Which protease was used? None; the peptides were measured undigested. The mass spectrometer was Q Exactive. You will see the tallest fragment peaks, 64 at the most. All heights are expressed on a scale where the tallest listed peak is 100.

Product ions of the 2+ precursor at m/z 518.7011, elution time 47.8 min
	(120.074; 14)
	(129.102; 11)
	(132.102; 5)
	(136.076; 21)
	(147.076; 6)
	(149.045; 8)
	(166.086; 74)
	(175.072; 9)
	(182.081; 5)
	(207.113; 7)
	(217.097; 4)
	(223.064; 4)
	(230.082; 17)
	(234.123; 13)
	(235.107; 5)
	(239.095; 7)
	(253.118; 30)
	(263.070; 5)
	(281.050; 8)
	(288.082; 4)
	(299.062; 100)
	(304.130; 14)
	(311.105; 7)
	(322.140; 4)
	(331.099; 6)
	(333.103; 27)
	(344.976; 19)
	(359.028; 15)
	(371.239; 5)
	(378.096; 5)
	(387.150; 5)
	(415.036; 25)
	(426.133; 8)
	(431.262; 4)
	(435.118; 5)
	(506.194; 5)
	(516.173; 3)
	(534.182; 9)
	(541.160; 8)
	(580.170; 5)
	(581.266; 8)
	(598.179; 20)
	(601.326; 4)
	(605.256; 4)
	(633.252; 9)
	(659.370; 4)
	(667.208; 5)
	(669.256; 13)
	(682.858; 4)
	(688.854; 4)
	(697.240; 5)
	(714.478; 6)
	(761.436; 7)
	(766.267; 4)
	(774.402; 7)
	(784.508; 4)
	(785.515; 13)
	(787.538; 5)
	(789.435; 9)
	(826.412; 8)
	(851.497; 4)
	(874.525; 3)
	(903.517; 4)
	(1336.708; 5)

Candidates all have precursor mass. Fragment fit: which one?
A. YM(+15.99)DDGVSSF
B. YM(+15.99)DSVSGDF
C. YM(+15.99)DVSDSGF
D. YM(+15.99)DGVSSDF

Answer: A, YM(+15.99)DDGVSSF. Ion types: b and y; matched: 6 for A, 3 for B, 3 for C and 4 for D.

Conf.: 0.99
Matched peaks: {"y1": 166.086, "y2": 253.118, "b2": 311.105, "b3": 426.133, "b4": 541.160, "b5": 598.179, "y2-H2O": 235.107, "y3-H2O": 322.140, "b5-CH4SO": 534.182, "b5-H2O": 580.170, "b6-CH4SO": 633.252, "b7-H2O": 766.267, "int. DDG": 288.082, "int. M(+15.99)DD": 378.096, "int. DDGV": 387.150, "int. M(+15.99)DDG": 435.118, "imm Y": 136.076}